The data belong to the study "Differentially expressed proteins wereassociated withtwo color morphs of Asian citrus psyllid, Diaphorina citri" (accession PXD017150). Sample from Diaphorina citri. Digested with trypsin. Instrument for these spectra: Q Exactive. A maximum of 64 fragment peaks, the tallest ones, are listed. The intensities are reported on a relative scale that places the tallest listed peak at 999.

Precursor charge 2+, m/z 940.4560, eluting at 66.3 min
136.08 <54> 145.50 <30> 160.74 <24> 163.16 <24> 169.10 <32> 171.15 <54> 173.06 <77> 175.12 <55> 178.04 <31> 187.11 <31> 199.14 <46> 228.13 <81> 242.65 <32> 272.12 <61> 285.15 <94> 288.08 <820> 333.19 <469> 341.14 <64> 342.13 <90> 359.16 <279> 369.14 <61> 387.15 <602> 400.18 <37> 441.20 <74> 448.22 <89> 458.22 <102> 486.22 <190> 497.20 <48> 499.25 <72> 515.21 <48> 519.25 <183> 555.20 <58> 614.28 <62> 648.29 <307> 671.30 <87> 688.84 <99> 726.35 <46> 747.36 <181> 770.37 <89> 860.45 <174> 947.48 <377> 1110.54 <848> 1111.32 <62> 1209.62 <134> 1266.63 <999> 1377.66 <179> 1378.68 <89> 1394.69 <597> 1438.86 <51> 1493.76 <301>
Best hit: DGDVVQGVYSLVEADGTR
Match probability: 0.99
PTMs: none
Calculated monoisotopic mass: 1878.8959 Da
Explained intensity: 88%
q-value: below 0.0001
Protein match: Larval cuticle protein A2B-like (LOC103516677, A0A1S3DFD7)
Protein positions: 58-75
Residues whose order the peaks leave open: D1-G2, G16-T17
Explained peaks: imm(Y) = 136.08 | internal VV-CO = 171.15 | b(2) = 173.06 | y(1) = 175.12 | internal VV = 199.14 | internal VQ = 228.13 | internal GDV = 272.12 | internal VQG = 285.15 | b(3) = 288.08 | y(3) = 333.19 | a(4) = 359.16 | b(4)-H2O = 369.14 | b(4) = 387.15 | y(4) = 448.22 | b(5) = 486.22 | y(5) = 519.25 | b(6) = 614.28 | y(6) = 648.29 | b(7) = 671.30 | y(13)-H2O++ = 688.84 | y(7) = 747.36 | b(8) = 770.37 | y(8) = 860.45 | y(9) = 947.48 | y(10) = 1110.54 | y(11) = 1209.62 | y(12) = 1266.63 | y(13)-NH3 = 1377.66 | y(13) = 1394.69 | y(14) = 1493.76